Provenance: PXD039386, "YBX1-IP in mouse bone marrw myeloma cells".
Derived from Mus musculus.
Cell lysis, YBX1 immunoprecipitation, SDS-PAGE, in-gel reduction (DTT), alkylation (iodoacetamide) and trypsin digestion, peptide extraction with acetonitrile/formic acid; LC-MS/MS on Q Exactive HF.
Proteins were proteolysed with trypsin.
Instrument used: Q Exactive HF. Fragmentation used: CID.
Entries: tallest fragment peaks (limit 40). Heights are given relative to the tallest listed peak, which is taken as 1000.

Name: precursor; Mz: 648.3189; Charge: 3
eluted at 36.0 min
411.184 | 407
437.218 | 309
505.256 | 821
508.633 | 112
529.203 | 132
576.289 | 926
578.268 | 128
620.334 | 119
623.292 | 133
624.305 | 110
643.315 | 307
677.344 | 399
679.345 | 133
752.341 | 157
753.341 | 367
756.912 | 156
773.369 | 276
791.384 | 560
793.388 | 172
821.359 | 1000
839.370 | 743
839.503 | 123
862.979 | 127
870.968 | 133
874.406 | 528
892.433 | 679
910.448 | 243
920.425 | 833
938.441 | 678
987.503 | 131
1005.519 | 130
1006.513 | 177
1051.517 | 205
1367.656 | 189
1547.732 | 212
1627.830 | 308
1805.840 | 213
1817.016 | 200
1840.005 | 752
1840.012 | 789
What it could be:
  H[Carbamidomethyl]IEWESVLTNTAGC[Carbamidomethyl]LR (speculative)
  [Carbamidomethyl]-HIEWESVLTNTAGC[Carbamidomethyl]LR (speculative)
  HIE[Carbamidomethyl]WESVLTNTAGC[Carbamidomethyl]LR (speculative)
Neutral mass: 1941.935 Da
Interpreted peaks for the first candidate: y4 505.256, y5 576.289, y6 677.344, y7 791.384, y8 892.433, y9 1005.519, b3 437.218, b4 623.292, b5 752.341, b6 839.370, b7 938.441, b8 1051.517, b11 1367.656, y7-H2O 773.369, y8-H2O 874.406, y9-H2O 987.503, b6-H2O 821.359, b6-H2O++ 411.184, b7-H2O 920.425, a7 910.448